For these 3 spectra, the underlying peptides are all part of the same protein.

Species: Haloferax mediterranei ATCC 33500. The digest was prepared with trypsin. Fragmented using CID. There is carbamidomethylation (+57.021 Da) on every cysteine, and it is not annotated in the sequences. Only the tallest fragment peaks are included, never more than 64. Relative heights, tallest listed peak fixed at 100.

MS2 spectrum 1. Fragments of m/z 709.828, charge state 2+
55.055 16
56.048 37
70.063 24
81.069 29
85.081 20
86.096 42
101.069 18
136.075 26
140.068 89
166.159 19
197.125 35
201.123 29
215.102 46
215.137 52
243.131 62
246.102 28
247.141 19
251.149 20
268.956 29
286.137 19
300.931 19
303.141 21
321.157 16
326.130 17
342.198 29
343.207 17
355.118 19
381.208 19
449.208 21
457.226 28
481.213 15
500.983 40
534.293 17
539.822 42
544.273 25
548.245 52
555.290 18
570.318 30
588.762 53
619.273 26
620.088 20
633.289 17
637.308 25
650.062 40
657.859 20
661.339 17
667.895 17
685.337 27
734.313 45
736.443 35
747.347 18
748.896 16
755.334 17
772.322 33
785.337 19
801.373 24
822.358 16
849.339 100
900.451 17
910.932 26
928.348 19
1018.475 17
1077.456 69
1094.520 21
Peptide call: ELVDIDDAPM[Oxidation]ER (very high, 99%)
Fragment ions:
70.063	immonium P
86.096	immonium L/I
215.137	a2
243.131	b2
342.198	b3
457.226	b4
548.245	y4
555.290	y5-64
570.318	b5
588.762	y10(2+)
685.337	b6
734.313	y6
785.337	y7-64
849.339	y7
1077.456	y9

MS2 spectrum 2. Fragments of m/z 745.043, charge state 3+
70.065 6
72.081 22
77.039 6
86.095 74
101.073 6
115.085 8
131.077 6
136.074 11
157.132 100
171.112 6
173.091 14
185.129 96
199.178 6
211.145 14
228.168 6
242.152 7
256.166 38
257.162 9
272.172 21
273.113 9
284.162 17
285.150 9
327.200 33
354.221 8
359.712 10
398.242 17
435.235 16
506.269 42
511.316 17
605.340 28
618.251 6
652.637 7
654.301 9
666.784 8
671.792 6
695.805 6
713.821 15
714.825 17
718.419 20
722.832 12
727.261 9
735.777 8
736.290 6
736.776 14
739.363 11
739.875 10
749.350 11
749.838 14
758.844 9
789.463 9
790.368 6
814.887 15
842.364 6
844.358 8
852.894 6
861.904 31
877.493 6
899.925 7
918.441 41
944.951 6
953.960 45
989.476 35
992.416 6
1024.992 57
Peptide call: AIAAALEDDRSDESALVAYPR (very high, 99%)
Fragment ions:
70.065	immonium P
72.081	immonium V
86.095	immonium L/I
136.074	immonium Y
157.132	a2
171.112	VA internal
185.129	b2
228.168	a3
256.166	b3
272.172	y2
327.200	b4
359.712	y6(2+)
398.242	b5
435.235	y3
506.269	y4
511.316	b6
605.340	y5
713.821	b14-18(2+)
718.419	y6
722.832	b14(2+)
739.363	p-17(3+)
739.875	y13(2+)
749.350	b15-18(2+)
749.838	b15-17(2+)
789.463	y7
814.887	b16(2+)
852.894	y15-18(2+)
861.904	y15(2+)
918.441	y16(2+)
944.951	y17-18(2+)
953.960	y17(2+)
989.476	y18(2+)
1024.992	y19(2+)

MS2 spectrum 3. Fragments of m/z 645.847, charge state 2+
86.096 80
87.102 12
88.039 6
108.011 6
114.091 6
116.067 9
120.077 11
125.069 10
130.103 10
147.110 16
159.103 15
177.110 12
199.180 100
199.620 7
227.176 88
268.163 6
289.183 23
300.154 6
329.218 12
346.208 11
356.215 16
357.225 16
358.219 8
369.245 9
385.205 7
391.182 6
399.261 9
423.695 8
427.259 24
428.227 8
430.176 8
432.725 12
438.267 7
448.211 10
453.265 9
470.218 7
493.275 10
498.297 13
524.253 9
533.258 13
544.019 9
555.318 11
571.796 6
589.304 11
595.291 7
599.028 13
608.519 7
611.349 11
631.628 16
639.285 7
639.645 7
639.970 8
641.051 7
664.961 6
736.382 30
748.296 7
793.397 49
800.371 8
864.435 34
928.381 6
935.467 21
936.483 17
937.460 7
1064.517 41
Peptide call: LLEAAGGWFGAAK (very high, 99%)
Fragment ions:
86.096	immonium L/I
147.110	y1
199.180	a2
227.176	b2
289.183	y3
346.208	y4
356.215	b3
385.205	LEAA internal
399.261	a4
427.259	b4
432.725	y9(2+)
493.275	y5
498.297	b5
524.253	y11-17(2+)
555.318	b6
589.304	y12(2+)
736.382	y7
793.397	y8
864.435	y9
935.467	y10
1064.517	y11

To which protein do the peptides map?
FAD-dependent oxidoreductase (fixC, I3R5W1).

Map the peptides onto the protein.
ELVDIDDAPMER (78-89), AIAAALEDDRSDESALVAYPR (353-373), LLEAAGGWFGAAK (435-447).

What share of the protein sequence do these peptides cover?
10%, that is 46 of 457 residues.